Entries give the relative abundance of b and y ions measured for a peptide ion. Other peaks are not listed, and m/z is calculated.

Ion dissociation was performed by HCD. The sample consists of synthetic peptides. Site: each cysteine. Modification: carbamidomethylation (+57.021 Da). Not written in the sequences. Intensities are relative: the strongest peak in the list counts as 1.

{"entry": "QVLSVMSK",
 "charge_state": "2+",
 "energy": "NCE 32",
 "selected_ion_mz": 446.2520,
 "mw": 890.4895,
 "mz_values": [147.113, 228.134, 234.145, 332.689, 341.218, 365.185, 428.250, 464.254, 551.286, 664.370, 763.438],
 "intensity_values": [0.58, 0.15, 0.90, 0.04, 0.03, 0.66, 0.17, 0.35, 1.00, 0.76, 0.09],
 "assignment": ["y1", "b2", "y2", "y6²⁺", "b3", "y3", "b4", "y4", "y5", "y6", "y7"]}

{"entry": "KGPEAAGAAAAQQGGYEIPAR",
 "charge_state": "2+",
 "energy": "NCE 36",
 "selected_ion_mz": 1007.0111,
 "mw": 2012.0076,
 "mz_values": [175.119, 186.124, 283.176, 343.209, 412.219, 456.293, 483.256, 554.293, 585.336, 611.315, 682.352, 748.399, 753.389, 805.420, 824.426, 862.442, 895.463, 914.453, 990.500, 1023.522, 1118.559, 1189.596, 1260.633, 1331.670, 1402.707, 1459.729, 1530.766, 1601.803, 1670.813, 1730.846, 1884.920],
 "intensity_values": [0.38, 0.10, 0.05, 1.00, 0.11, 0.61, 0.14, 0.21, 0.10, 0.12, 0.18, 0.07, 0.12, 0.06, 0.11, 0.48, 0.09, 0.05, 0.29, 0.07, 0.32, 0.57, 0.59, 0.69, 0.31, 0.91, 0.60, 0.31, 0.04, 0.06, 0.06],
 "assignment": ["y1", "b2", "b3", "y3", "b4", "y4", "b5", "b6", "y5", "b7", "b8", "y6", "b9", "y7", "b10", "y8", "b11", "y19²⁺", "y9", "b12", "y10", "y11", "y12", "y13", "y14", "y15", "y16", "y17", "b18", "y18", "y20"]}

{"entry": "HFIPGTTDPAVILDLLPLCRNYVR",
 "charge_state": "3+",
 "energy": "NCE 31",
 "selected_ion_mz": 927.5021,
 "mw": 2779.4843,
 "mz_values": [175.119, 285.135, 398.219, 652.369, 956.545, 957.540, 1143.617, 1192.144, 1248.686, 1249.658, 1303.694, 1303.730, 1322.220],
 "intensity_values": [0.05, 0.45, 0.36, 0.08, 0.67, 0.10, 0.06, 1.00, 0.24, 0.07, 0.06, 0.06, 0.06],
 "assignment": ["y1", "b2", "b3", "y10²⁺", "y16²⁺", "b18²⁺", "y20²⁺", "y21²⁺", "y22²⁺", "b12", "b23²⁺", "y10", "y23²⁺"]}

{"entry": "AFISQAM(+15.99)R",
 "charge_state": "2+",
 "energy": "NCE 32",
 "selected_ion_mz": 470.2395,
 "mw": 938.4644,
 "mz_values": [175.119, 219.113, 261.129, 304.645, 322.154, 332.197, 361.187, 393.191, 419.229, 521.250, 608.282, 721.366],
 "intensity_values": [0.08, 0.59, 0.03, 0.01, 0.03, 0.04, 0.01, 0.12, 0.01, 0.19, 1.00, 0.47],
 "assignment": ["y1", "b2", "y4²⁺", "y5²⁺", "y2", "b3", "y6²⁺", "y3", "b4", "y4", "y5", "y6"]}

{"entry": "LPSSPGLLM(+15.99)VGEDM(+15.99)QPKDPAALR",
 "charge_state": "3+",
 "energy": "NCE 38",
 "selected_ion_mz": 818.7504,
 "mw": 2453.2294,
 "mz_values": [175.119, 211.144, 288.203, 298.176, 359.240, 385.208, 434.256, 527.330, 539.282, 571.803, 629.316, 642.357, 652.366, 693.838, 722.348, 770.452, 771.883, 845.400, 867.505, 901.942, 912.486, 1035.522, 1142.599, 1443.690],
 "intensity_values": [0.11, 0.11, 0.03, 0.06, 0.02, 0.04, 0.05, 1.00, 0.03, 0.07, 0.03, 0.10, 0.04, 0.02, 0.09, 0.02, 0.09, 0.05, 0.31, 0.03, 0.02, 0.04, 0.02, 0.05],
 "assignment": ["y1", "b2", "y2", "b3", "y3", "b4", "y8²⁺", "y5", "b6", "y10²⁺", "y11²⁺", "y6", "b7", "y12²⁺", "y13²⁺", "y7", "y14²⁺", "y15²⁺", "y8", "y16²⁺", "b9", "y19²⁺", "y10", "y13"]}

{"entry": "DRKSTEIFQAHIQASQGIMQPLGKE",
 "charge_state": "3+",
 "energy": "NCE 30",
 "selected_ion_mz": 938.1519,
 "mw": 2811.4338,
 "mz_values": [148.060, 276.155, 333.177, 446.261, 543.314, 657.333, 671.372, 713.875, 717.353, 777.905, 802.413, 813.423, 830.437, 856.939, 920.969, 949.479, 972.518, 977.505, 992.009, 1006.021, 1071.542, 1105.564, 1135.571, 1176.601, 1187.609, 1240.639, 1269.150, 1386.705],
 "intensity_values": [0.13, 0.28, 0.40, 0.08, 1.00, 0.69, 0.07, 0.35, 0.05, 0.35, 0.13, 0.23, 0.12, 0.11, 0.18, 0.39, 0.13, 0.08, 0.24, 0.40, 0.37, 0.13, 0.69, 0.22, 0.11, 0.09, 0.09, 0.10],
 "assignment": ["y1", "y2", "y3", "y4", "y5", "b11²⁺", "y6", "b12²⁺", "b6", "b13²⁺", "y7", "b14²⁺", "b7", "b15²⁺", "b16²⁺", "b17²⁺", "y9", "b8", "y18²⁺", "b18²⁺", "b19²⁺", "b9", "b20²⁺", "b10", "y11", "b22²⁺", "b23²⁺", "y13"]}

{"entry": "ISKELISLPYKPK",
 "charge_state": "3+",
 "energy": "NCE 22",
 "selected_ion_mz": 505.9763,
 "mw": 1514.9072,
 "mz_values": [147.113, 201.123, 244.166, 286.176, 316.692, 329.218, 342.718, 373.234, 386.234, 416.750, 442.776, 458.261, 473.292, 491.303, 529.834, 535.324, 571.345, 594.355, 632.377, 636.882, 658.403, 684.429, 701.919, 745.461, 771.461, 832.493, 884.545, 945.577],
 "intensity_values": [0.01, 0.05, 0.02, 0.01, 0.76, 0.04, 0.04, 0.07, 0.08, 0.06, 0.11, 0.02, 0.01, 0.01, 0.01, 0.06, 0.08, 0.02, 1.00, 0.01, 0.11, 0.08, 0.17, 0.03, 0.29, 0.07, 0.11, 0.01],
 "assignment": ["y1", "b2", "y2", "b5²⁺", "y5²⁺", "b3", "b6²⁺", "y6²⁺", "b7²⁺", "y7²⁺", "b8²⁺", "b4", "y8²⁺", "b9²⁺", "y9²⁺", "y4", "b5", "y10²⁺", "y5", "b11²⁺", "y11²⁺", "b6", "y12²⁺", "y6", "b7", "y7", "b8", "y8"]}

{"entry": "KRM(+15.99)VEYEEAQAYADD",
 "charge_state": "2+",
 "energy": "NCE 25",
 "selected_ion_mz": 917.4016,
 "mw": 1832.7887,
 "mz_values": [249.072, 285.203, 320.109, 483.172, 531.307, 541.253, 554.209, 576.771, 640.801, 660.350, 676.319, 682.268, 753.305, 757.851, 793.369, 823.413, 850.883, 952.456, 1081.498, 1152.535, 1174.453, 1280.594, 1351.631, 1514.694],
 "intensity_values": [0.09, 0.02, 0.09, 0.21, 0.05, 0.02, 0.14, 0.08, 0.27, 0.08, 0.81, 0.06, 0.06, 1.00, 0.75, 0.08, 0.83, 0.11, 0.11, 0.17, 0.03, 0.21, 0.20, 0.03],
 "assignment": ["y2", "b2", "y3", "y4", "b4", "b8²⁺", "y5", "b9²⁺", "b10²⁺", "b5", "b11²⁺", "y6", "y7", "b12²⁺", "b13²⁺", "b6", "b14²⁺", "b7", "b8", "b9", "y10", "b10", "b11", "b12"]}

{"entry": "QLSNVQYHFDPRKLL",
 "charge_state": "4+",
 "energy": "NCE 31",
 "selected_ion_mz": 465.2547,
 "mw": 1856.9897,
 "mz_values": [132.102, 242.150, 245.186, 313.721, 329.182, 373.281, 443.225, 444.769, 529.382, 539.623, 576.306, 594.830, 626.435, 658.859, 708.393, 765.415, 808.931, 888.530, 1025.589],
 "intensity_values": [0.07, 0.02, 0.01, 1.00, 0.01, 0.01, 0.01, 0.01, 0.01, 0.01, 0.01, 0.03, 0.07, 0.02, 0.02, 0.01, 0.01, 0.01, 0.01],
 "assignment": ["y1", "b2", "y2", "y5²⁺", "b3", "y3", "b4", "y7²⁺", "y4", "y13³⁺", "b14³⁺", "y9²⁺", "y5", "y10²⁺", "y11²⁺", "y12²⁺", "y13²⁺", "y7", "y8"]}

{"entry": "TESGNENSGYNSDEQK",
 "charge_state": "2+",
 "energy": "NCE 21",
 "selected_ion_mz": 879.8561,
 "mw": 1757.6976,
 "mz_values": [147.113, 231.098, 275.171, 318.130, 404.214, 489.194, 519.241, 606.273, 618.237, 720.316, 721.295, 732.279, 764.811, 819.312, 883.379, 940.401, 1027.433, 1039.396, 1141.476, 1270.518, 1441.583],
 "intensity_values": [0.10, 0.21, 0.11, 0.08, 0.11, 0.07, 0.09, 0.20, 0.14, 0.22, 0.18, 0.11, 1.00, 0.08, 0.11, 0.29, 0.29, 0.08, 0.30, 0.11, 0.10],
 "assignment": ["y1", "b2", "y2", "b3", "y3", "b5", "y4", "y5", "b6", "y6", "y13²⁺", "b7", "y14²⁺", "b8", "y7", "y8", "y9", "b10", "y10", "y11", "y13"]}

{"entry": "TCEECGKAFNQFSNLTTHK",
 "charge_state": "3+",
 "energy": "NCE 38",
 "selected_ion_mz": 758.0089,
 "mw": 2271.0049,
 "mz_values": [147.113, 262.086, 284.172, 385.219, 391.128, 486.267, 520.171, 599.351, 713.394, 800.426, 936.355, 947.495, 1189.596, 1407.702],
 "intensity_values": [0.39, 1.00, 0.82, 0.45, 0.28, 0.37, 0.10, 0.24, 0.26, 0.73, 0.20, 0.37, 0.18, 0.14],
 "assignment": ["y1", "b2", "y2", "y3", "b3", "y4", "b4", "y5", "y6", "y7", "b8", "y8", "y10", "y12"]}

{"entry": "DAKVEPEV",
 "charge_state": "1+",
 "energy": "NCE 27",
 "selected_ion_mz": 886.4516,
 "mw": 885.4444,
 "mz_values": [247.129, 315.166, 344.182, 414.235, 473.224, 543.277, 640.330, 700.388, 769.373, 771.425],
 "intensity_values": [0.05, 0.09, 0.19, 0.26, 0.08, 1.00, 0.03, 0.04, 0.06, 0.05],
 "assignment": ["y2", "b3", "y3", "b4", "y4", "b5", "b6", "y6", "b7", "y7"]}

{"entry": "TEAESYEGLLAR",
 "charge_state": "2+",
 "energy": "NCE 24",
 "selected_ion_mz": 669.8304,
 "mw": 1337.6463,
 "mz_values": [175.119, 231.098, 246.156, 302.135, 359.240, 431.177, 529.346, 554.785, 658.388, 821.452, 908.484, 1037.526, 1108.563],
 "intensity_values": [0.08, 1.00, 0.14, 0.49, 0.17, 0.26, 0.27, 0.13, 0.34, 0.41, 0.78, 0.40, 0.83],
 "assignment": ["y1", "b2", "y2", "b3", "y3", "b4", "y5", "y10²⁺", "y6", "y7", "y8", "y9", "y10"]}